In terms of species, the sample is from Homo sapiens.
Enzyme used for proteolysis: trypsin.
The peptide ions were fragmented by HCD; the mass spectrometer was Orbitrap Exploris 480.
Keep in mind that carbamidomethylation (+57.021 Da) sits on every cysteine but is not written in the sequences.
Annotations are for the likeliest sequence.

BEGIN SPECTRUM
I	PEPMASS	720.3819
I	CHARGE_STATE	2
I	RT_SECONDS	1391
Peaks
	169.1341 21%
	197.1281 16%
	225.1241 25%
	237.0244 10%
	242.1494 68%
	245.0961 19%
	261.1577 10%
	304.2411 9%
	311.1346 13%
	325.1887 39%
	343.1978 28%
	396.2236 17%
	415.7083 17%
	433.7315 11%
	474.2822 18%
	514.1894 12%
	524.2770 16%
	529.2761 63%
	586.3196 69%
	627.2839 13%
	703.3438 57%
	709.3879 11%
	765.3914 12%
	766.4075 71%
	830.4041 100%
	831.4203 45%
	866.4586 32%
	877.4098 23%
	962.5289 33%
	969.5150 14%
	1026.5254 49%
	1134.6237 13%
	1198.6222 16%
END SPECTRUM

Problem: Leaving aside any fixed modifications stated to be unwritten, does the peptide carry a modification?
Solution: Yes, this peptide carries oxidation on M8.

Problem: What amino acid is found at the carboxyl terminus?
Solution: Asparagine (N).

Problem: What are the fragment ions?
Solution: 261.1577 = y2; 586.3196 = y5; 830.4041 = y7; 415.7083 = y7^2; 1026.5254 = y9; 1198.6222 = y11; 242.1494 = b2; 343.1978 = b3; 766.4075 = y7-CH4SO; 962.5289 = y9-CH4SO; 225.1241 = b2-NH3; 325.1887 = b3-H2O; 396.2236 = b4-H2O; 169.1341 = PV-CO internal; 197.1281 = PV internal; 245.0961 = PM(ox) internal

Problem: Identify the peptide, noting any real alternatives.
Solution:
1) LQTAPVPM(ox)PDLKN (confidence 90%)
2) LQTAPVP(ox)MPDLKN (confidence 5%)

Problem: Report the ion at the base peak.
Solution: That's y7 at m/z 830.4041, in other words the last 7 residues (PMPDLKN), charge 1+.

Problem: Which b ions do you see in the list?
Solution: b2 and b3.

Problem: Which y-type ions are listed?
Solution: y2, y5, y7, y9 and y11.

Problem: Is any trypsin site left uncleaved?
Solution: 1, after K12.